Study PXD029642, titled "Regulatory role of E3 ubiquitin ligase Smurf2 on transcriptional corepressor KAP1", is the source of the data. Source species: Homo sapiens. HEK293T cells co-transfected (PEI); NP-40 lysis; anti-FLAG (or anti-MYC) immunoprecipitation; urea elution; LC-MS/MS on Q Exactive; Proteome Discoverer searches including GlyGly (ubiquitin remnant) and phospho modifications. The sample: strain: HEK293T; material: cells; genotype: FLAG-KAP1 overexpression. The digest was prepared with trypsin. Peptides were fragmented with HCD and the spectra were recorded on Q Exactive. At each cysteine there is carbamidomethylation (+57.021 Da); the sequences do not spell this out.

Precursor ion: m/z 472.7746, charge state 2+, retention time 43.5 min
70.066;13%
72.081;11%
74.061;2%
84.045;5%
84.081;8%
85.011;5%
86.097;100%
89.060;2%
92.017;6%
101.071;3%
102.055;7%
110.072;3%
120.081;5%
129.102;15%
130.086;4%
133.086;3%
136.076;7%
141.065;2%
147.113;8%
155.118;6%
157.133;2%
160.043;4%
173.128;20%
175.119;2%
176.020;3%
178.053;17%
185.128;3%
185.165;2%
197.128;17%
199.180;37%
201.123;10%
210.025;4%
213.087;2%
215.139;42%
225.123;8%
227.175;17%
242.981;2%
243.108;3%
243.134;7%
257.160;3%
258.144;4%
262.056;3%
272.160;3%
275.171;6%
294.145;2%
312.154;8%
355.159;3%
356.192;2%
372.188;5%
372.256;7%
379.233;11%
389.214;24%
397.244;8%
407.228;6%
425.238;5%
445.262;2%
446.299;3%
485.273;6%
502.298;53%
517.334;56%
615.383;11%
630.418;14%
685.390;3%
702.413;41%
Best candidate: ELSILNQK (confident)
Mods: none; Theoretical neutral mass: 943.5338 Da; Precursor mass error: +0.8 ppm; Matched intensity: 66%; Bonds covered: 6 of 7; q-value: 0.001; Species: Homo sapiens; Precursor neutral mass: 943.535 Da; Residues whose order the peaks leave open: E1-L2
Annotation: 84.045 E-H2O immonium, 84.081 K-NH3 immonium, 86.097 L/I immonium, 101.071 Q immonium, 102.055 a1, 129.102 y1-H2O, 130.086 y1-NH3, 147.113 y1, 173.128 int LS-CO, 199.180 int IL-CO, 201.123 int LS, 215.139 a2, 225.123 b2-H2O, 227.175 int IL, 243.108 int NQ, 243.134 b2, 257.160 y2-H2O, 258.144 y2-NH3, 275.171 y2, 312.154 b3-H2O, 356.192 int LNQ, 372.188 y3-NH3, 389.214 y3, 425.238 b4-H2O, 485.273 y4-NH3, 502.298 y4, 615.383 y5, 685.390 y6-NH3, 702.413 y6